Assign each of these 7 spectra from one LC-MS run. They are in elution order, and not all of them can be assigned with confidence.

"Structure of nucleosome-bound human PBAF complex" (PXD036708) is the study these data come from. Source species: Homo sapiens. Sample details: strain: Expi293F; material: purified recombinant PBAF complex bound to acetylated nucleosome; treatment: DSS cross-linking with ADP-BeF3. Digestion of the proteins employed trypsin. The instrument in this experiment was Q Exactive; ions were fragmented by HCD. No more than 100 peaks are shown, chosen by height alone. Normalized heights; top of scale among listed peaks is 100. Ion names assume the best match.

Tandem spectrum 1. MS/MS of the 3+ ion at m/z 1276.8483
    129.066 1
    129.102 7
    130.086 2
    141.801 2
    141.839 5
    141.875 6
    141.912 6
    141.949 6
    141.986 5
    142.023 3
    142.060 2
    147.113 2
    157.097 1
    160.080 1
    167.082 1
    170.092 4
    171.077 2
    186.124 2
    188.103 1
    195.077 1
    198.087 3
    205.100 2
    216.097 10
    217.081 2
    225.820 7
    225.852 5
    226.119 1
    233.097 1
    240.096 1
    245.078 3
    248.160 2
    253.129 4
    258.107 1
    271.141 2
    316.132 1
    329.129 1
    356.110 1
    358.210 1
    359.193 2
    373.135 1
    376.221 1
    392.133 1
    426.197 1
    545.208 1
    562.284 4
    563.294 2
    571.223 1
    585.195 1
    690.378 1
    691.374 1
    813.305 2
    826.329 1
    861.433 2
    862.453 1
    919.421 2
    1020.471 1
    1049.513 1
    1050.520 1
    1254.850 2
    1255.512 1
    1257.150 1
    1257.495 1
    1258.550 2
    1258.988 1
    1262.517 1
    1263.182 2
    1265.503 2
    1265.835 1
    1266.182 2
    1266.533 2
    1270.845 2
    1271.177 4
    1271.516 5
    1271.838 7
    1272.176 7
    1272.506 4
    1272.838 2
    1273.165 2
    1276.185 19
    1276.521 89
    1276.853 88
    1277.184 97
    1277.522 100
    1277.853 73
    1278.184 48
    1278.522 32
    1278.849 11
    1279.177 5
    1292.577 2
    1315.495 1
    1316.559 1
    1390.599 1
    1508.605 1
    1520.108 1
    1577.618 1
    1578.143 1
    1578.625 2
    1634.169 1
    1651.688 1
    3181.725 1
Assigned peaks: 147.113 y(1) +K, 248.160 y(2) +T, 376.221 y(3) +Q, 253.129 y(4)^2 +E, 562.284 y(5) +G, 690.378 y(6) +K, 861.433 y(8) +GN, 1049.513 y(10) +ST, 1651.688 y(15), 1508.605 y(27)^2, 216.097 b(3) +GGT, 585.195 b(6) +MTD[+21.9819], 813.305 b(8) +LD, 1634.169 b(30)^2, 129.102 y(1)-H2O, 130.086 y(1)-NH3, 358.210 y(3)-H2O, 359.193 y(3)-NH3, 1390.599 y(13)-NH3, 198.087 b(3)-H2O, 329.129 b(4)-H2O, 188.103 a(3), 1270.845 prec-H2O^3, 1276.853 prec^3, 373.135 internal-DEQ, 1050.520 y(10) M+1, 1271.177 prec-H2O^3 M+1, 1271.516 prec-H2O^3 M+2, 1277.184 prec^3 M+1, 1277.522 prec^3 M+2, 1277.853 prec^3 M+3
Leading candidate: GGTMTDLDEQEDESMETTGKDEDENSTGNKGEQTK + a sodium ion in place of a proton (+21.982 Da) (site open) 40%; alternatively another sequence or form 60%

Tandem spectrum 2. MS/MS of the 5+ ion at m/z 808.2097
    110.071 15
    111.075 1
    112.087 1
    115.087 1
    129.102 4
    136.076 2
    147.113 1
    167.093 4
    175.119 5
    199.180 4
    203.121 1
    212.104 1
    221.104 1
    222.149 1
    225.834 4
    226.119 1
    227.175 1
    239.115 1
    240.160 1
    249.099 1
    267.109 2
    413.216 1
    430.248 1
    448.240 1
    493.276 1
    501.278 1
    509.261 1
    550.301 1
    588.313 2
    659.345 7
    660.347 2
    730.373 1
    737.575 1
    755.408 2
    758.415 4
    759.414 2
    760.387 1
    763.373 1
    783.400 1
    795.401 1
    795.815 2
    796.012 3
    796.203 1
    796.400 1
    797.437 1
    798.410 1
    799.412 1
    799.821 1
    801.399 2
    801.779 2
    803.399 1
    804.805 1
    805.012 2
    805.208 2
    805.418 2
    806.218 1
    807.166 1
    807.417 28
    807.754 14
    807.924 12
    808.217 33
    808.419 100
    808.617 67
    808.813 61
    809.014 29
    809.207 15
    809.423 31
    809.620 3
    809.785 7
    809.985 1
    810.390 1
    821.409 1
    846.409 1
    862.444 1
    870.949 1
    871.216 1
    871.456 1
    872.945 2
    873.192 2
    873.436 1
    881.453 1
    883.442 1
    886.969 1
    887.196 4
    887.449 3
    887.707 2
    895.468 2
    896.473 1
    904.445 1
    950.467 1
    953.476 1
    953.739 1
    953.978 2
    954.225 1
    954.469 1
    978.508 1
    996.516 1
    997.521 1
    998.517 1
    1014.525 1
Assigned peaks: 175.119 y(1) +R, 430.248 y(4) +PAS, 501.278 y(5) +A, 588.313 y(6) +S, 659.345 y(7) +A, 758.415 y(8) +V, 895.468 y(9) +H, 448.240 y(9)^2, 996.516 y(10) +T, 227.175 b(2) +LI, 493.276 b(4) +EH, 862.444 b(22)^3, 1014.525 b(26)^3, 413.216 y(4)-NH3, 978.508 y(10)-H2O, 199.180 a(2), 804.805 prec-NH3^5, 110.071 immonium H, 112.087 immonium R-NH3, 111.075 immonium H M+1, 660.347 y(7) M+1, 759.414 y(8) M+1, 805.012 prec-NH3^5 M+1, 805.208 prec-NH3^5 M+2, 896.473 y(9) M+1, 997.521 y(10) M+1
Leading candidate: LIEHPSSSH[+57.0215]QM[+15.9949]LSEIRPQAIEQVQTQTHVASAPASR 15%; alternatively [+57.0215]-LIEHPSSSHQM[+15.9949]LSEIRPQAIEQVQTQTHVASAPASR 10%; alternatively LIEH[+57.0215]PSSSHQM[+15.9949]LSEIRPQAIEQVQTQTHVASAPASR 5%; alternatively another sequence or form 70%
Too few site-determining ions to place the modification firmly.

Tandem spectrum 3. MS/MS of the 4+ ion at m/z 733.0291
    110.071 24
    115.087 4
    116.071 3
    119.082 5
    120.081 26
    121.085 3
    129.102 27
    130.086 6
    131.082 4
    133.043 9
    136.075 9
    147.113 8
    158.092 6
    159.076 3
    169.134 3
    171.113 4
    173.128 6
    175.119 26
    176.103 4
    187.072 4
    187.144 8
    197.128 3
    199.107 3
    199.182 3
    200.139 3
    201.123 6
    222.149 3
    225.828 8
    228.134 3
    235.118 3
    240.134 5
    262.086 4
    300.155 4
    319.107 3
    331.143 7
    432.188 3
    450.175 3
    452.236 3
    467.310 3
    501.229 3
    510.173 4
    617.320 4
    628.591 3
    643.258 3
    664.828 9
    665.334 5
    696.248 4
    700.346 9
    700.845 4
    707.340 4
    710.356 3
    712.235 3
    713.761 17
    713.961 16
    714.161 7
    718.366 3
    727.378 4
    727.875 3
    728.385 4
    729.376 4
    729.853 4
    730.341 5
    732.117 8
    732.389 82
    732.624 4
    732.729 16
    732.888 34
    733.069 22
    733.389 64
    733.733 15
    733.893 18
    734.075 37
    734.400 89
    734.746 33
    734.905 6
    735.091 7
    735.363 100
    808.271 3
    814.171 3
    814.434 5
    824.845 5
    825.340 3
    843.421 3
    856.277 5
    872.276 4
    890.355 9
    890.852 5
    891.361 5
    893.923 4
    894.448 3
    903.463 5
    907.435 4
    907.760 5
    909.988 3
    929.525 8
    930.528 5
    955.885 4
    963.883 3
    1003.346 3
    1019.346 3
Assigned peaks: 175.119 y(1) +R, 450.175 y(3) +C[+57.0215]D, 696.248 y(5) +DM, 856.277 y(6) +C[+57.0215], 1003.346 y(7) +F, 159.076 b(1) +[+57.0215]-T, 319.107 b(2) +C[+57.0215], 432.188 b(3) +I, 824.845 b(13)^2, 890.355 b(14)^2 +M, 963.883 b(15)^2 +M[+15.9949], 158.092 y(1)-NH3, 131.082 a(1), 331.143 internal-IC[+57.0215]G, 110.071 immonium H, 120.081 immonium F, 133.043 immonium C(cam), 121.085 immonium F M+1, 825.340 b(13)^2 M+1, 890.852 b(14)^2 M+1, 891.361 b(14)^2 M+2
Leading candidate: [+57.0215]-TC[+57.0215]IIC[+57.0215]GQPHHEEEMM[+15.9949]FC[+57.0215]DMC[+57.0215]DR 60%; alternatively [+57.0215]-TC[+57.0215]IIC[+57.0215]GQPHHEEEM[+15.9949]MFC[+57.0215]DMC[+57.0215]DR 15%; alternatively [+57.0215]-TC[+57.0215]IIC[+57.0215]GQPHHEEEMMFC[+57.0215]DM[+15.9949]C[+57.0215]DR 5%; alternatively another sequence or form 20%
Too few site-determining ions to place the modification firmly.
Protein's organism: Homo sapiens

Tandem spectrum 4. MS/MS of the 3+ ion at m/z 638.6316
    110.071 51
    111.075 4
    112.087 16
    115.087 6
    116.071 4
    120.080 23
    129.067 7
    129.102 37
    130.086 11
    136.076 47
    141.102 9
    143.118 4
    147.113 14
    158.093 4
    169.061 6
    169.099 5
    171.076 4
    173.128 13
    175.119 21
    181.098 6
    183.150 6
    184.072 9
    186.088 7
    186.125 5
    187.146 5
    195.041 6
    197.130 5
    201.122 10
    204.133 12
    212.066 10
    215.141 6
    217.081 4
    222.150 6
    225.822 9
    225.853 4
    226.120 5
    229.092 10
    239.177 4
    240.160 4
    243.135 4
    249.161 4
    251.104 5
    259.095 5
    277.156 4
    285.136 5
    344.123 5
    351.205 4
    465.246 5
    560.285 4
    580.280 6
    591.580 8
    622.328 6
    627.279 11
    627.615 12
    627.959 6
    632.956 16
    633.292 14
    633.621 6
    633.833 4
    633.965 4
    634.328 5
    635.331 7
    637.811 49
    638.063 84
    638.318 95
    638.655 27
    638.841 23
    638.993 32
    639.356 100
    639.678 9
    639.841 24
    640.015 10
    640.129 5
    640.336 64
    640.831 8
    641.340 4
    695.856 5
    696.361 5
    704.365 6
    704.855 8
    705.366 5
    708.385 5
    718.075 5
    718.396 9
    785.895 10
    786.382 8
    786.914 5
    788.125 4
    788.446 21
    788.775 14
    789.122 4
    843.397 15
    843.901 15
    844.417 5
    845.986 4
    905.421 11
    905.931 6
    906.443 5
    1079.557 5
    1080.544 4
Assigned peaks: none made
Leading candidate: none found

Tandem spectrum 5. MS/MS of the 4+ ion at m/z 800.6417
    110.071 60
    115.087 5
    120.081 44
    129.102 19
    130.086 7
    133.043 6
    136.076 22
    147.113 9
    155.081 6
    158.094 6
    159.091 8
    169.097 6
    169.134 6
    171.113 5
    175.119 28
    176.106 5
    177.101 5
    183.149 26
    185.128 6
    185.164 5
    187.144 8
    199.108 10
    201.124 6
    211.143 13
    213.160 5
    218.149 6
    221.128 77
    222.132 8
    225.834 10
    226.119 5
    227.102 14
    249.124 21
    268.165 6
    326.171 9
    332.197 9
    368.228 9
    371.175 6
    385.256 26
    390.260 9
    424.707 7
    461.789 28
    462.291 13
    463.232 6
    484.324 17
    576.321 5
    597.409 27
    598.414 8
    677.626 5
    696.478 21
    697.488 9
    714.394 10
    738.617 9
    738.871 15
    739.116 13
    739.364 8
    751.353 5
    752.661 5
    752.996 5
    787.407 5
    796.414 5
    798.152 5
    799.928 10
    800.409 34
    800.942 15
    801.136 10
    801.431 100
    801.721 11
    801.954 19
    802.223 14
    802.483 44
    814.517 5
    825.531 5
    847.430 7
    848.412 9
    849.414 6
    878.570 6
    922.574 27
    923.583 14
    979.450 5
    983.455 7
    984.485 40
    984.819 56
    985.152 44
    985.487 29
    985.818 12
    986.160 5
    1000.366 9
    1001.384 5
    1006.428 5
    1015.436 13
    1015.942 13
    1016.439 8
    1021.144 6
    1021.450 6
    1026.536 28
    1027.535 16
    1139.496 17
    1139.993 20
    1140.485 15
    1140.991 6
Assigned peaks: 175.119 y(1) +R, 385.256 y(3) +PI, 484.324 y(4) +V, 597.409 y(5) +L, 696.478 y(6) +V, 922.574 y(8) +PE, 461.789 y(8)^2, 984.485 y(26)^3, 738.617 y(26)^4, 249.124 b(2) +TF, 1139.496 b(20)^2, 158.094 y(1)-NH3, 368.228 y(3)-NH3, 221.128 a(2), 169.097 internal-PA, 171.113 internal-AV, 183.149 internal-PL-CO, 185.164 internal-VI-CO, 199.108 internal-PE-CO, 211.143 internal-PL, 213.160 internal-VI, 226.119 internal-QP, 227.102 internal-PE, 268.165 internal-PAV, 326.171 internal-PEV, 371.175 internal-PLC[+57.0215], 110.071 immonium H, 120.081 immonium F, 133.043 immonium C(cam), 222.132 a(2) M+1, 462.291 y(8)^2 M+1, 598.414 y(5) M+1, 697.488 y(6) M+1, 738.871 y(26)^4 M+1, 739.116 y(26)^4 M+2, 739.364 y(26)^4 M+3, 923.583 y(8) M+1, 984.819 y(26)^3 M+1, 985.152 y(26)^3 M+2, 985.487 y(26)^3 M+3, 1139.993 b(20)^2 M+1, 1140.485 b(20)^2 M+2, 1140.991 b(20)^2 M+3
Leading candidate: TFPLC[+57.0215]FDDHDPAVIHEN[-17.0265]ASQPEVLVPIR 25%; alternatively TFPLC[+57.0215]FDDHDPAVIHENASQ[-17.0265]PEVLVPIR 10%; alternatively another sequence or form 65%
Too few site-determining ions to place the modification firmly.

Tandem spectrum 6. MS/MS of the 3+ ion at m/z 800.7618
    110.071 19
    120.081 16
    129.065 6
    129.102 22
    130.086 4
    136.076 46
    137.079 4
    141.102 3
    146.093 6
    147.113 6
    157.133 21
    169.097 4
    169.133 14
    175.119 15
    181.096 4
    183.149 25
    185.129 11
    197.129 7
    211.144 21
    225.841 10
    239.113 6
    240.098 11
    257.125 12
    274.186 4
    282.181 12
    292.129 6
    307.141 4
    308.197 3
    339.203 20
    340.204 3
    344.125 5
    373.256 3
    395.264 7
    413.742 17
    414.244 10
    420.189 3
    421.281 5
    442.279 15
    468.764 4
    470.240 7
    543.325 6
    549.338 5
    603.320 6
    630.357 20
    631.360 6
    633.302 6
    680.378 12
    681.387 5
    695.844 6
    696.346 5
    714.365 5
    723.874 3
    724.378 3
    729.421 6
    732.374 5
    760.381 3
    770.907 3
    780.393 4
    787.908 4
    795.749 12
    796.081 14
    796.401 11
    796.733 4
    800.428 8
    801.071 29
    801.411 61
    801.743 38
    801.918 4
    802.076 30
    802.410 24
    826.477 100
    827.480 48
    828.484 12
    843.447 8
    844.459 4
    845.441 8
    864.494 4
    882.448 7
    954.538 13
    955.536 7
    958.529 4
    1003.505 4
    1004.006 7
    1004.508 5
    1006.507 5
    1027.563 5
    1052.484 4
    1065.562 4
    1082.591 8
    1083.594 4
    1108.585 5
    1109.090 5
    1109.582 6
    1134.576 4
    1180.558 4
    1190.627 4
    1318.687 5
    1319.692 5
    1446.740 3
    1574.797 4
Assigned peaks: 175.119 y(1) +R, 274.186 y(2) +V, 373.256 y(3) +V, 442.279 y(4) +S[-18.0106], 543.325 y(5) +T, 630.357 y(6) +S, 729.421 y(7) +V, 826.477 y(8) +P, 413.742 y(8)^2, 954.538 y(9) +Q, 1082.591 y(10) +Q, 1003.505 y(17)^2, 1108.585 y(19)^2 +PL, 185.129 b(2) +AI, 282.181 b(3) +P, 395.264 b(4) +L, 864.494 b(8), 1027.563 b(9) +Y, 1190.627 b(10) +Y, 1318.687 b(11) +Q, 1446.740 b(12) +Q, 1574.797 b(13) +Q, 468.764 y(9)-H2O^2, 1065.562 y(10)-NH3, 760.381 y(13)-NH3^2, 157.133 a(2), 141.102 internal-S[-18.0106]V-CO, 169.097 internal-S[-18.0106]V, 169.133 internal-PV-CO, 183.149 internal-IP-CO, 197.129 internal-PV, 211.144 internal-IP, 257.125 internal-QQ, 292.129 internal-YQ, 308.197 internal-PLP, 339.203 internal-PIQ, 420.189 internal-YQQ, 421.281 internal-IPLP, 470.240 internal-PIQM, 549.338 internal-PLPIQ, 633.302 internal-PIQMY, 680.378 internal-PLPIQM, 136.076 immonium Y, 137.079 immonium Y M+1, 340.204 internal-PIQ M+1, 414.244 y(8)^2 M+1, 631.360 y(6) M+1, 681.387 internal-PLPIQM M+1, 827.480 y(8) M+1, 828.484 y(8) M+2, 955.536 y(9) M+1, 1004.006 y(17)^2 M+1, 1004.508 y(17)^2 M+2, 1083.594 y(10) M+1, 1109.090 y(19)^2 M+1, 1109.582 y(19)^2 M+2, 1319.692 b(11) M+1
Leading candidate: AIPLPIQMYYQQQPVSTS[-18.0106]VVR 85%; alternatively another sequence or form 15%
Monoisotopic mass: 2399.2671 Da; Bond coverage: 16 of 20; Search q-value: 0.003; Protein's organism: Homo sapiens; Order not fixed by the main ion series: A1-I2, P5-M8

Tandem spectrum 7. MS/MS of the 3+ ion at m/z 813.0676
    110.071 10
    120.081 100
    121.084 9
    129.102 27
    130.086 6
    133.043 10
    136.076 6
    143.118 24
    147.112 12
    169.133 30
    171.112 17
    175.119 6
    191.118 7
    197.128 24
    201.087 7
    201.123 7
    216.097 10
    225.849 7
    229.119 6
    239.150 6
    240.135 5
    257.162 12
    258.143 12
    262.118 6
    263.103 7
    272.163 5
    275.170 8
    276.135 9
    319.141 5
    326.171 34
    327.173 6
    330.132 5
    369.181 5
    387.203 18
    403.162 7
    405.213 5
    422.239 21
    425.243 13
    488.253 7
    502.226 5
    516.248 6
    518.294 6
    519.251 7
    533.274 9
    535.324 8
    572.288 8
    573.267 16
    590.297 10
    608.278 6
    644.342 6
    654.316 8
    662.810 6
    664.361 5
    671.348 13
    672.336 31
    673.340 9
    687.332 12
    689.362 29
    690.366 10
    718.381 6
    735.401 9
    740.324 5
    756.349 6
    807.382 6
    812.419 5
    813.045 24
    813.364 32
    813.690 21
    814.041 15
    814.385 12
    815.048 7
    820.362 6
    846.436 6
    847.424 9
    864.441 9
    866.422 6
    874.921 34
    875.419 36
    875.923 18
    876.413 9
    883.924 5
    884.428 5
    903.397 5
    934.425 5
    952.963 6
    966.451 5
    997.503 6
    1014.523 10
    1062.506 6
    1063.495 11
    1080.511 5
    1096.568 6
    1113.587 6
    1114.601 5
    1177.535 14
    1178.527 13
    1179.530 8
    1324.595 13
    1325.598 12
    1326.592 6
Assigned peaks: 147.112 y(1) +K, 275.170 y(2) +Q, 422.239 y(3) +F, 535.324 y(4) +I, 664.361 y(5) +E, 735.401 y(6) +A, 864.441 y(7) +E, 1080.511 y(9) +SE, 1177.535 y(10) +D[-18.0106], 1324.595 y(11) +F, 662.810 y(11)^2, 874.921 y(15)^2, 952.963 y(17)^2 +GV, 171.112 b(2) +AV, 272.163 b(3) +T, 533.274 b(5) +NF, 590.297 b(6) +G, 689.362 b(7) +V, 1014.523 b(10) +PVE, 1113.587 b(11) +V, 129.102 y(1)-H2O, 130.086 y(1)-NH3, 257.162 y(2)-H2O, 258.143 y(2)-NH3, 405.213 y(3)-NH3, 518.294 y(4)-NH3, 718.381 y(6)-NH3, 846.436 y(7)-H2O, 847.424 y(7)-NH3, 1062.506 y(9)-H2O, 1063.495 y(9)-NH3, 369.181 b(4)-NH3, 516.248 b(5)-NH3, 572.288 b(6)-H2O, 573.267 b(6)-NH3, 671.348 b(7)-H2O, 672.336 b(7)-NH3, 997.503 b(10)-NH3, 1096.568 b(11)-NH3, 143.118 a(2), 807.382 prec-NH3^3, 169.133 internal-VP-CO, 197.128 internal-VP, 201.087 internal-EA, 201.123 internal-VT, 216.097 internal-TN, 229.119 internal-VE, 262.118 internal-NF, 276.135 internal-FQ, 319.141 internal-NFG, 326.171 internal-PVE, 120.081 immonium F, 121.084 immonium F M+1, 327.173 internal-PVE M+1, 673.340 b(7)-NH3 M+1, 690.366 b(7) M+1, 875.419 y(15)^2 M+1, 875.923 y(15)^2 M+2, 1325.598 y(11) M+1, 1326.592 y(11) M+2
Leading candidate: AVTNFGVPVEVFD[-18.0106]SEEAEIFQK 55%; alternatively AVTNFGVPVEVFDS[-18.0106]EEAEIFQK 20%; alternatively AVTNFGVPVEVFDSE[-18.0106]EAEIFQK 10%; alternatively another sequence or form 15%
Too few site-determining ions to place the modification firmly.
Protein's organism: Homo sapiens